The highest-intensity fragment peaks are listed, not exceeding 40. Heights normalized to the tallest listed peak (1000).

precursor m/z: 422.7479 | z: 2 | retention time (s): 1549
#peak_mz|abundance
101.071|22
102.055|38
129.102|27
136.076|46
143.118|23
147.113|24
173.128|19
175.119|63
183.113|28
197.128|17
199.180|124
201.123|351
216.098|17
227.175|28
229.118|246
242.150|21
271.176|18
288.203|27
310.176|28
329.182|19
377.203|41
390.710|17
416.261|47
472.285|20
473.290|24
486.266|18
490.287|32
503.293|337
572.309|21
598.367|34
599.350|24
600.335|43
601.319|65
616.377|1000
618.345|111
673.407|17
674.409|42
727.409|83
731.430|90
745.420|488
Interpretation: VELSQLR (prob. 99%)
PTMs: none | Elemental formula: C36H65N11O12 | Theoretical neutral mass: 843.4814 Da | Bonds covered: 6 of 6 | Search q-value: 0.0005
Interpreted peaks: [(175.119, "y1"), (288.203, "y2"), (416.261, "y3"), (503.293, "y4"), (616.377, "y5"), (745.420, "y6"), (229.118, "b2"), (271.176, "y2-17"), (486.266, "y4-17"), (598.367, "y5-18"), (599.350, "y5-17"), (727.409, "y6-18"), (201.123, "a2"), (216.098, "internal SQ"), (242.150, "internal QL"), (329.182, "internal LSQ"), (101.071, "immonium Q"), (102.055, "immonium E")]

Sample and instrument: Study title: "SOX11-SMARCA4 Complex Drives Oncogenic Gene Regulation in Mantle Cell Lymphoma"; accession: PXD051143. The sample under study is from Homo sapiens. Experimental condition: strain: JVM2; material: nuclear protein extract; genotype: BioID2 only (control); treatment: doxycycline 0.1 ug/mL and biotin 50 uM; time: 24 h; extract: streptavidin pull-down of biotinylated proteins. Digestion protease: trypsin. Spectra were recorded on Orbitrap Fusion Lumos using HCD fragmentation.